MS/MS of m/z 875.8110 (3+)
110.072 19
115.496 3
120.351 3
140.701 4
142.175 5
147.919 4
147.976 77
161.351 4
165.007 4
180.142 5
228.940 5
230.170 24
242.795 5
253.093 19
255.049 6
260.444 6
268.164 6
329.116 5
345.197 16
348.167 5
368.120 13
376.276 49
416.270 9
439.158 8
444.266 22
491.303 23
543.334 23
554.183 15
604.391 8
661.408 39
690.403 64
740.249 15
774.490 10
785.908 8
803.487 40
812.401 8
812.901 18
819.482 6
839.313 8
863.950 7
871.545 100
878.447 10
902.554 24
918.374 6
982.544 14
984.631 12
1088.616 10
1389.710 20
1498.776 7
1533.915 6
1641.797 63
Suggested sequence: [TMT6plex]-DVVFIVGEGEDHDIPIGIDK[TMT6plex] (prob. 99%)
Mods: a TMT 6/10/11-plex tag on the N-terminus and a TMT 6/10/11-plex tag on K20 | Molecular formula: C113[13C]8H191N25[15N]2O37 | Calculated mass: 2624.4103 Da | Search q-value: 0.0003 | Source protein: peptidylprolyl isomerase (FKBP5, A0A8C0NCY0) | Location: 185-204 | Measured neutral mass: 2624.411 Da
Fragment ions: 110.072 immonium H | 230.170 intact tag | 253.093 int DH | 268.164 int PIG | 345.197 b1 | 368.120 int DHD | 376.276 y1 | 416.270 a2 | 439.158 int GEDH | 444.266 b2 | 491.303 y2 | 543.334 b3 | 604.391 y3 | 661.408 y4 | 690.403 b4 | 774.490 y5 | 803.487 b5 | 812.401 b13-H2O++ | 871.545 y6 | 902.554 b6 | 984.631 y7 | 1088.616 b8 | 1389.710 b11 | 1641.797 b13

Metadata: Origin (species): Canis lupus familiaris. Sample details: strain: MDCK-II. Proteolytic enzyme: trypsin. Instrument: Orbitrap Fusion Lumos.